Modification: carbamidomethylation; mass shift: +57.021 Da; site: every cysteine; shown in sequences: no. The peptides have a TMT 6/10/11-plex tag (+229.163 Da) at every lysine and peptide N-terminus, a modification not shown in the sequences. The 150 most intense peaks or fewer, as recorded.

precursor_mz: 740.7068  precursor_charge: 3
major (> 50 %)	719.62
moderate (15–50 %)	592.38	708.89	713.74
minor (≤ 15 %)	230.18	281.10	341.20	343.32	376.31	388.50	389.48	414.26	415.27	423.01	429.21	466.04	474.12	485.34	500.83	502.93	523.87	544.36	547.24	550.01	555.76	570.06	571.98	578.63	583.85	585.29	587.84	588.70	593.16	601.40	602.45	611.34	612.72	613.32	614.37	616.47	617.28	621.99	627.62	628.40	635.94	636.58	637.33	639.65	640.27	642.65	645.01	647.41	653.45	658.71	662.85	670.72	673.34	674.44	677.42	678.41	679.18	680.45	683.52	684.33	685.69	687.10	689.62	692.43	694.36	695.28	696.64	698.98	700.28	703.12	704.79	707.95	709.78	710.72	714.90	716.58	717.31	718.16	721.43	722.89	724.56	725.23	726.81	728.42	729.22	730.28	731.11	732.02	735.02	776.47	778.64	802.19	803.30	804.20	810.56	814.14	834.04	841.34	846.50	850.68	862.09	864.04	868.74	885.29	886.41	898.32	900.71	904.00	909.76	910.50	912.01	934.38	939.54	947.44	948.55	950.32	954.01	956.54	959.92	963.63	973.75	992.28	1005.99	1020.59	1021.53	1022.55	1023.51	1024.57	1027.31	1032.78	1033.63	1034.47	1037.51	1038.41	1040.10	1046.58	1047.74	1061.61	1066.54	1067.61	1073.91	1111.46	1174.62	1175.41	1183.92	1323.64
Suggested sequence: LAAQYGNVHSM[Oxidation]SDAQVGAR [99%]
Monoisotopic mass: 2219.0956 Da | Precursor error: +1.3 ppm | Share of listed intensity explained: 24% | Bonds covered: 10 of 18 | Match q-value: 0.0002 | Organism: Paratrimastix pyriformis | Order not fixed by the main ion series: A3-Q4, S10-M11, S12-D13, A14-R19
Fragment assignments:
601.40 → y6
803.30 → y8
1037.51 → y10
1174.62 → y11
587.84 → y11++
694.36 → y13++
722.89 → y14++
904.00 → y17++
343.32 → b1
414.26 → b2
613.32 → b4
776.47 → b5
947.44 → b7
1046.58 → b8
592.38 → b9++
810.56 → b13++
713.74 → y14-H2O++
602.45 → y6 M+1
804.20 → y8 M+1
948.55 → b7 M+1
1038.41 → y10 M+1

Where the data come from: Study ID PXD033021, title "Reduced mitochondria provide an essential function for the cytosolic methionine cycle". Sample organism: Paratrimastix pyriformis. Experimental condition: material: cells; tmt channels: differential centrifugation subcellular fractions (LOPIT). The digestion used trypsin. Which instrument and fragmentation? Orbitrap Fusion and CID. Expect fragment mass errors of up to 0.5 m/z.